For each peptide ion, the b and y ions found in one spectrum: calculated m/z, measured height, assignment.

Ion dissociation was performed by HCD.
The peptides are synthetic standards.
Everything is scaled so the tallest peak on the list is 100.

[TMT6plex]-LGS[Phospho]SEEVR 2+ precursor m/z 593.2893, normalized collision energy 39
175.1190   57 <y1>; 274.1874   100 <y2>; 343.2543   18 <b1>; 400.2757   9 <b2>; 403.2299   16 <y3>; 532.2725   3 <y4>
619.3046   11 <y5>; 783.3487   3 <b5>

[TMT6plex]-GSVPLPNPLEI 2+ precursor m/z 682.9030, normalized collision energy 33
261.1445   4 <y2>; 374.2237   5 <b2>; 471.2813   17 <y4>; 473.2921   39 <b3>; 570.3448   8 <b4>; 682.3770   5 <y6>
683.4290   100 <b5>; 894.5247   67 <b7>; 1104.6615   3 <b9>

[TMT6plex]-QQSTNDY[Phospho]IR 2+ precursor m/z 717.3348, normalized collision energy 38
175.1190   100 <y1>; 288.2030   9 <y2>; 358.2288   49 <b1>; 486.2874   27 <b2>; 531.2327   47 <y3>; 573.3194   12 <b3>
646.2596   5 <y4>; 674.3671   10 <b4>; 760.3026   6 <y5>; 788.4100   11 <b5>; 861.3502   10 <y6>; 903.4370   55 <b6>
948.3823   16 <y7>; 1146.4666   11 <b7>; 1259.5507   12 <b8>

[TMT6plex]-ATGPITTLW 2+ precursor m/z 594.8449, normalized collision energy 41
205.0972   12 <y1>; 301.2073   9 <b1>; 318.1812   3 <y2>; 402.2550   10 <b2>; 459.2765   100 <b3>; 556.3292   8 <b4>
669.4133   30 <b5>; 770.4610   15 <b6>; 871.5087   6 <b7>

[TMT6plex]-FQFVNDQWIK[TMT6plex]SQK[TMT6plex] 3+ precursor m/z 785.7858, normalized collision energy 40
376.2757   88 <y1>; 377.2386   84 <b1>; 474.8158   20 <y4++>; 504.3343   29 <y2>; 505.2972   100 <b2>; 531.3578   16 <y5++>
591.3663   86 <y3>; 652.3656   93 <b3>; 688.4268   32 <y7++>; 745.9402   7 <y8++>; 751.4340   52 <b4>; 802.9617   13 <y9++>
852.4958   13 <y10++>; 865.4769   27 <b5>; 882.9955   9 <b10++>; 926.0301   9 <y11++>; 926.5115   15 <b11++>; 948.6243   53 <y4>
980.5039   99 <b6>; 990.0594   6 <y12++>; 990.5408   12 <b12++>; 1061.7083   24 <y5>; 1108.5625   54 <b7>; 1247.7876   12 <y6>
1294.6418   21 <b8>; 1375.8462   5 <y7>; 1407.7258   11 <b9>; 1604.9160   8 <y9>

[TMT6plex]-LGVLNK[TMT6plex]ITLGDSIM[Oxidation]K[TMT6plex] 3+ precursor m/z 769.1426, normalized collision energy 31
343.2543   25 <b1>; 542.3682   25 <b6++>; 598.9102   50 <b7++>; 649.4340   50 <b8++>; 705.9761   50 <b9++>; 723.4272   50 <y4>
792.0002   100 <b11++>; 982.0867   25 <y14++>

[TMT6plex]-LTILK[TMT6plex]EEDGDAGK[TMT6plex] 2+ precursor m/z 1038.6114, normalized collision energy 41
343.2543   46 <b1>; 376.2757   92 <y1>; 433.2972   28 <y2>; 444.3019   74 <b2>; 504.3343   90 <y3>; 557.3860   48 <b3>
619.3613   8 <y4>; 670.4701   35 <b4>; 676.3827   100 <y5>; 700.9237   8 <b8++>; 786.9479   8 <b10++>; 791.4097   23 <y6>
867.4879   6 <y12++>; 920.4523   18 <y7>; 1027.7280   20 <b5>; 1049.4949   15 <y8>; 1156.7705   20 <b6>; 1285.8131   13 <b7>
1400.8401   33 <b8>; 1572.8885   7 <b10>

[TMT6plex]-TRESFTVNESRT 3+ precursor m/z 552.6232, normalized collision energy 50
120.0655   13 <y1>; 244.1631   49 <b2++>; 276.1666   14 <y2>; 308.6844   27 <b3++>; 331.2179   46 <b1>; 352.2004   37 <b4++>
363.1987   100 <y3>; 425.7346   23 <b5++>; 476.2585   82 <b6++>; 492.2412   19 <y4>; 525.7927   28 <b7++>; 582.8141   41 <b8++>
606.2842   51 <y5>; 647.3354   5 <b9++>; 703.3936   6 <b4>; 705.3526   63 <y6>; 806.4003   22 <y7>; 850.4620   9 <b5>
951.5097   18 <b6>; 953.4687   5 <y8>; 1040.5007   6 <y9>

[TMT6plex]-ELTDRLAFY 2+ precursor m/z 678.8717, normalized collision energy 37
182.0812   21 <y1>; 329.1496   32 <y2>; 359.2128   51 <b1>; 422.7399   67 <b5++>; 472.2969   38 <b2>; 479.2820   13 <b6++>
514.8005   32 <b7++>; 573.3445   37 <b3>; 588.3347   38 <b8++>; 669.3719   100 <y5>; 688.3715   85 <b4>; 844.4726   6 <b5>
885.4465   23 <y7>; 998.5306   60 <y8>; 1028.5938   6 <b7>